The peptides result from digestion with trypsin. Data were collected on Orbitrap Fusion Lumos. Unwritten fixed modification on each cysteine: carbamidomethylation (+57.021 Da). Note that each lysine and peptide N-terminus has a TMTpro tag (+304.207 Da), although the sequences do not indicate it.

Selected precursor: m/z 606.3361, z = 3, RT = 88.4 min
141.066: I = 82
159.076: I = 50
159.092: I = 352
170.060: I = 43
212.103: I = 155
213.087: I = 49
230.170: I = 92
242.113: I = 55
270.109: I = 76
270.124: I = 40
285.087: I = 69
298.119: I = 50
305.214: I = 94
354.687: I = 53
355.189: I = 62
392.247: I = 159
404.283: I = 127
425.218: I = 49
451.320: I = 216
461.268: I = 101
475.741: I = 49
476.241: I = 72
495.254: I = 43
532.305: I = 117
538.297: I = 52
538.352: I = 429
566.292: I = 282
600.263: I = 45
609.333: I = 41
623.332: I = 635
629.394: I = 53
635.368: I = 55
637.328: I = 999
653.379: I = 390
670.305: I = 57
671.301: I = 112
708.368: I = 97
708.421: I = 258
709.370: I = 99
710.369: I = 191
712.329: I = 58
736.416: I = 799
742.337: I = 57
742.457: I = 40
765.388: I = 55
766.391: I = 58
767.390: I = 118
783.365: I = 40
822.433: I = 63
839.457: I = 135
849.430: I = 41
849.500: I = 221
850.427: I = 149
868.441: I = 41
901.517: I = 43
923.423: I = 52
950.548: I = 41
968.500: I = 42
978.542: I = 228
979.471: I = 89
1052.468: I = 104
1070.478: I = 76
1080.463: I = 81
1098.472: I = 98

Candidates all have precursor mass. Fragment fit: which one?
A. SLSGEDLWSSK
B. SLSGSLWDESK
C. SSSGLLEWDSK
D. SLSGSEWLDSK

Result: C, SSSGLLEWDSK.

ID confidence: 99%
Fragment annotation: y(1) at 451.320 | y(2) at 538.352 | y(3) at 653.379 | y(4) at 839.457 | y(5) at 968.500 | b(1) at 392.247 | b(4) at 623.332 | b(5) at 736.416 | b(6) at 849.500 | b(7) at 978.542 | y(3)-18 at 635.368 | y(4)-17 at 822.433 | y(5)-17(2+) at 476.241 | b(2)-18 at 461.268 | a(5) at 708.421 | a(7) at 950.548 | imm. W at 159.092 | cleaved tag at 305.214